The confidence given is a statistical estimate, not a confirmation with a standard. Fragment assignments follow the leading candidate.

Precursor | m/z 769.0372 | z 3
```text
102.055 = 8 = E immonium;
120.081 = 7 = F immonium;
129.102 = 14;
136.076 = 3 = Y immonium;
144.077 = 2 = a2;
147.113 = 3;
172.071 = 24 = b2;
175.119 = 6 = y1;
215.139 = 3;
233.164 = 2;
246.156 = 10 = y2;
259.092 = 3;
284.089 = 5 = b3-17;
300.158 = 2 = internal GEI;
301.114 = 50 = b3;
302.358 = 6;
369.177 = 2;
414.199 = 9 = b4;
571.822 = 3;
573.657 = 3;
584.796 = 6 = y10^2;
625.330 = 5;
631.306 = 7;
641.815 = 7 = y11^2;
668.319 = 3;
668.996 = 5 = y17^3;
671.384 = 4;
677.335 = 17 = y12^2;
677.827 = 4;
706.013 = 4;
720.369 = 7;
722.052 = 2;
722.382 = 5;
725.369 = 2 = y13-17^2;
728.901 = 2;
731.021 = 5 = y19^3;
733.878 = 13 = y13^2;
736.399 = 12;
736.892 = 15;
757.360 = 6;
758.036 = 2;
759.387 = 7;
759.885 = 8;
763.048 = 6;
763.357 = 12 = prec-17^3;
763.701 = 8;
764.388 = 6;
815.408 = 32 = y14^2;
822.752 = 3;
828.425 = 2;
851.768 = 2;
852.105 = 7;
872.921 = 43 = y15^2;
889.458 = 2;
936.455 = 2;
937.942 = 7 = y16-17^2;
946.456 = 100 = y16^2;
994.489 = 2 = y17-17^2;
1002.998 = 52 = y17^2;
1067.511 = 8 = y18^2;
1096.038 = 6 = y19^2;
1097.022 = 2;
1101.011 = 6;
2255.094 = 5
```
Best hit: NGEIFDYLANHGRLNESEAR
ID confidence: 0.99
Next best: -
Modified residues: none
Share of listed intensity explained: 71%
Source protein: Serine/threonine-protein kinase SIK2 (SIK2, Q9H0K1)
Location: 101-120
Organism: Homo sapiens
Stretches of unproven order: H11-E18

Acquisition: This sample is of Homo sapiens origin. The digestion used trypsin. MS/MS fragmentation: HCD.